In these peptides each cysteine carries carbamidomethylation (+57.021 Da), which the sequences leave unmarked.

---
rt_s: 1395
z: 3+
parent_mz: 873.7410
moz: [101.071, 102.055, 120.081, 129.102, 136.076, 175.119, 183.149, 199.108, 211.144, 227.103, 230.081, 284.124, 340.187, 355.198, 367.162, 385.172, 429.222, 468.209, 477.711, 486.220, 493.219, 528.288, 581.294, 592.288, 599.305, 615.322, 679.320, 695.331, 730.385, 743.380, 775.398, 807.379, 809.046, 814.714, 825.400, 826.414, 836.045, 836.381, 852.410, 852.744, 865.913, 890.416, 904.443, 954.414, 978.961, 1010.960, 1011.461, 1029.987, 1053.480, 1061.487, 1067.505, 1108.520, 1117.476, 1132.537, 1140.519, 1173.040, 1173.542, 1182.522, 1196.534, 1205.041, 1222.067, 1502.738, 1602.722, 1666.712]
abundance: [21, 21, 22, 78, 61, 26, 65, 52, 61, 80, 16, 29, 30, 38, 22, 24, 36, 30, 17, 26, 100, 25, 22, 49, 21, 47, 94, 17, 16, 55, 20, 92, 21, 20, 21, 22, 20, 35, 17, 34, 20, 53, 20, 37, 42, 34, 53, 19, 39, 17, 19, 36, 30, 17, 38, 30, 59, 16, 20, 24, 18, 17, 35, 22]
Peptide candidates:
1) LPEGTTPEKYLGAEYM(diox)QSVGNM(ox)R (prob. 0.85)
Molecular formula: C111H175N29O40S2; Monoisotopic mass: 2618.1993 Da; Error: +0.7 ppm; Cleavages seen: 13 of 22; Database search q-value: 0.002; Stretches of unproven order: G4-T5, P7-E8, Y10-L11, G12-M16, G20-M22
Explained peaks:
| m/z | ion |
|---|---|
| 101.071 | imm. Q |
| 102.055 | imm. E |
| 136.076 | imm. Y |
| 175.119 | y1 |
| 183.149 | a2 |
| 211.144 | b2 |
| 284.124 | int(PEG) |
| 340.187 | b3 |
| 355.198 | int(PEK) |
| 385.172 | int(PEGT) |
| 429.222 | y4-CH4SO |
| 486.220 | int(PEGTT) |
| 493.219 | y4 |
| 528.288 | y5-CH4SO |
| 581.294 | b6-H2O |
| 592.288 | y5 |
| 599.305 | b6 |
| 615.322 | b11++ |
| 679.320 | y6 |
| 743.380 | y7-CH4SO |
| 807.379 | y7 |
| 825.400 | b8 |
| 836.045 | y22+++ |
| 836.381 | y22+++ iso1 |
| 852.410 | parent-CH4SO+++ |
| 852.744 | parent-CH4SO+++ iso1 |
| 978.961 | y17-CH4SO++ |
| 1010.960 | y17++ |
| 1011.461 | y17++ iso1 |
| 1061.487 | y18++ |
| 1108.520 | y20-CH4SO++ |
| 1140.519 | y20++ |
| 1173.040 | y21-CH4SO++ |
| 1173.542 | y21-CH4SO++ iso1 |
| 1196.534 | y21-NH3++ |
| 1205.041 | y21++ |
| 1602.722 | y14-CH4SO |
| 1666.712 | y14 |

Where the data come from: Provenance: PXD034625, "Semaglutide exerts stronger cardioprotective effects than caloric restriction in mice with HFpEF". Sample origin: Mus musculus. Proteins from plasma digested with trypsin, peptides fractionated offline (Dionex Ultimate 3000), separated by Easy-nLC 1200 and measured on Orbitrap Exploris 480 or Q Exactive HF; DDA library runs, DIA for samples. Recorded for this sample: material: blood plasma. Protease for the digest: trypsin. How were the ions fragmented? By HCD.